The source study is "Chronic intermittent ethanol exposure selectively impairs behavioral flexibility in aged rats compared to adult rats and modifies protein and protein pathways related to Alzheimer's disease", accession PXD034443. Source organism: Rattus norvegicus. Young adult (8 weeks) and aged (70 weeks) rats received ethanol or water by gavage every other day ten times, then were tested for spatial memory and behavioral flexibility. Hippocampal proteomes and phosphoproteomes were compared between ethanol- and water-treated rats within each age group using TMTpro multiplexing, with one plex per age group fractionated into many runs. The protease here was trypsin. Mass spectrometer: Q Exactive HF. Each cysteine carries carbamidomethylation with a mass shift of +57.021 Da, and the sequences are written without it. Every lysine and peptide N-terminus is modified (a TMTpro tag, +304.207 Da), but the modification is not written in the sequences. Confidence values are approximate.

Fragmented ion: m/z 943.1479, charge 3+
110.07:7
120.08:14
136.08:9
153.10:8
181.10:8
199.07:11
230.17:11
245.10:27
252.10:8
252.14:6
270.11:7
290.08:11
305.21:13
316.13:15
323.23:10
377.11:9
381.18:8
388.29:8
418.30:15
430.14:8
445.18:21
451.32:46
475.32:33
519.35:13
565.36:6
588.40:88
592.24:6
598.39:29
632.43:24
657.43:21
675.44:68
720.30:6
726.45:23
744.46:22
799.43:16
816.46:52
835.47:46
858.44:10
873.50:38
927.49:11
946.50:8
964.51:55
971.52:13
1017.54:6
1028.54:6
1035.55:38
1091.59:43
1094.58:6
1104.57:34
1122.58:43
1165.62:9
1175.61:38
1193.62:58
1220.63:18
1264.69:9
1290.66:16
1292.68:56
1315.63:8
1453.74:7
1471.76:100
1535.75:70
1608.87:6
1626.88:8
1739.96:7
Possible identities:
- GILSCEASAVPM[+15.9949]AEFQW[+31.9898]FK, probability 75%
- GILSCEASAVP[+15.9949]MAEFQW[+31.9898]FK, probability 10%
The doubt is over which residue is modified.
Source protein: Opioid-binding protein/cell adhesion molecule (Opcml, P32736)
Precursor neutral mass: 2826.422 Da
Ions assigned, taking the likeliest candidate: 120.08 = imm. F, 245.10 = int PM[+15.9949], 290.08 = int CE, 305.21 = whole tag, 316.13 = int PM[+15.9949]A, 377.11 = int SCE, 445.18 = int PM[+15.9949]AE, 451.32 = y(1), 475.32 = b(2), 588.40 = b(3), 592.24 = int PM[+15.9949]AEF, 598.39 = y(2), 657.43 = b(4)-H2O, 675.44 = b(4), 720.30 = int PM[+15.9949]AEFQ, 799.43 = y(3)-NH3, 816.46 = y(3), 835.47 = b(5), 927.49 = y(4)-NH3, 946.50 = b(6)-H2O, 964.51 = b(6), 1017.54 = b(7)-H2O, 1035.55 = b(7), 1091.59 = y(5), 1094.58 = a(8), 1104.57 = b(8)-H2O, 1122.58 = b(8), 1165.62 = a(9), 1175.61 = b(9)-H2O, 1193.62 = b(9), 1220.63 = y(6), 1264.69 = a(10), 1292.68 = b(10), 1471.76 = y(9)-CH4SO, 1535.75 = y(9)